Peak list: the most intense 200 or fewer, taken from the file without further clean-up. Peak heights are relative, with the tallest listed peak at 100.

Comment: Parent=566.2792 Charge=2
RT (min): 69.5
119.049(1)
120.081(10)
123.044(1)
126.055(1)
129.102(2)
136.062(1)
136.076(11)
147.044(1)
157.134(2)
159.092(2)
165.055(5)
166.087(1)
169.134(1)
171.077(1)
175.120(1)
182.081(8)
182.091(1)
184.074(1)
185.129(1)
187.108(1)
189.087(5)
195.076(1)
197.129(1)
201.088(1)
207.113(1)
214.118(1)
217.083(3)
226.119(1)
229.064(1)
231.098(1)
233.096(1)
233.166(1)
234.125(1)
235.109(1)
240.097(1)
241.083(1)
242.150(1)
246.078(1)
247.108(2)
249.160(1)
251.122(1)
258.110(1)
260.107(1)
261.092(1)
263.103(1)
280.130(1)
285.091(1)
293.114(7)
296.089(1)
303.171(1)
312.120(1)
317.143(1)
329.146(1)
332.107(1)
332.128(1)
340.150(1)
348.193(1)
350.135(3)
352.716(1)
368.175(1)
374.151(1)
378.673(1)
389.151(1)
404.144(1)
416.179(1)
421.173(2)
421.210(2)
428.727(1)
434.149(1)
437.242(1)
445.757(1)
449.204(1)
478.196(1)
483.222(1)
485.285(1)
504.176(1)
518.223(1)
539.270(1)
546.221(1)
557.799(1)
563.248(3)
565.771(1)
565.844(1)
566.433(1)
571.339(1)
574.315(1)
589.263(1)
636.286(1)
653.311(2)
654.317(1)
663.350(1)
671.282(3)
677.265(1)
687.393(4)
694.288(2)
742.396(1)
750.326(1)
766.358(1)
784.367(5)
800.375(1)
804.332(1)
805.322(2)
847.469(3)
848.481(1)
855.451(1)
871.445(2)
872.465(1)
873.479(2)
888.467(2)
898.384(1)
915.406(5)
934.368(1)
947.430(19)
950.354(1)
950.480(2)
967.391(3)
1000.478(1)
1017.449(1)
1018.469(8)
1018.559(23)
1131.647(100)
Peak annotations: 182.081 [y1 +Y], 285.091 [y2 +C], 671.282 [y5 +RTE], 784.367 [y6 +L], 947.430 [y7 +Y], 1018.469 [y8 +A], 185.129 [b2 +LA], 348.193 [b3 +Y], 847.469 [b7], 950.480 [b8 +C], 766.358 [y6-H2O], 157.134 [a2], 136.076 [Imm-Y]
Potential peptides:
1) LAYLRTECY (99%)
Explained intensity: 20% | Bonds covered: 6 of 8 | Protein: Serine/threonine-protein phosphatase 5 (PPP5C, P53041) | Taxon: Homo sapiens | Precursor neutral mass: 1130.544 Da
Likely also present: SEDFNKMNF (2+), giving 166.087 [y1], 217.083 [b2], 280.130 [y2], 332.107 [b3], 653.311 [y5], 800.375 [y6], 915.406 [y7]

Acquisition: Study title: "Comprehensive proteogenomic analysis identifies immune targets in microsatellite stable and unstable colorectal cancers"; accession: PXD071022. organism=Homo sapiens. Recorded for this sample: material: primary tumor tissue (colon); clinical group: colorectal signet ring cell carcinoma; extract: HLA class I peptides (W6/32 immunoprecipitation). The analysis was done without digesting the sample with a protease. Instrument for these spectra: Orbitrap Ascend.